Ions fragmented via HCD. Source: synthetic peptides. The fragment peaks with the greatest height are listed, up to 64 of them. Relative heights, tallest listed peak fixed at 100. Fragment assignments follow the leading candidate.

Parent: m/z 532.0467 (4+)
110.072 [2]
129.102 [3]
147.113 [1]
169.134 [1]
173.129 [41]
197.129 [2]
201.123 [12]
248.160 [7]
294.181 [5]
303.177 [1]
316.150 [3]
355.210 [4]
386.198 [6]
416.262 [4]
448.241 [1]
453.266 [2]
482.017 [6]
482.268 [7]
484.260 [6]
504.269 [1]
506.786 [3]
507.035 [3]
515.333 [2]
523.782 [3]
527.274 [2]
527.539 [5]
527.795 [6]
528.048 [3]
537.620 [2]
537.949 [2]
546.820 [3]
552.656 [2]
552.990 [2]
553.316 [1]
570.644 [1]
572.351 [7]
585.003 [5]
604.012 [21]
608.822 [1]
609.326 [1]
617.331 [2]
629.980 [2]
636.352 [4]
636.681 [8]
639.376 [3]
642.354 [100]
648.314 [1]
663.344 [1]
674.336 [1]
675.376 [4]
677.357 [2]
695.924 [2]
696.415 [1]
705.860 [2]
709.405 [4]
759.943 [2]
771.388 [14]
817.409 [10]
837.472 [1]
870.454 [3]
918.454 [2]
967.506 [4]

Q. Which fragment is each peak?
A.
303.177 → y3
416.262 → y4
515.333 → y5
572.351 → y6
709.405 → y7
355.210 → y7^2
837.472 → y8
546.820 → y11^2
639.376 → y13^2
695.924 → y14^2
759.943 → y15^2
552.656 → y16^3
585.003 → y17^3
604.012 → y18^3
642.354 → y19^3
482.017 → y19^4
675.376 → y20^3
506.786 → y20^4
201.123 → b2
316.150 → b3
537.620 → b16^3
570.644 → b17^3
967.506 → b20-NH3^2
173.129 → a2
527.539 → parent-H2O^4
527.795 → parent-NH3^4
110.072 → imm H
482.268 → y19^4 isotope
507.035 → y20^4 isotope
528.048 → parent-NH3^4 isotope
537.949 → b16^3 isotope
552.990 → y16^3 isotope

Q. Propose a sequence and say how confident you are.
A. {"TVDGPHQLGKAALQHGVIAGR": "99%"}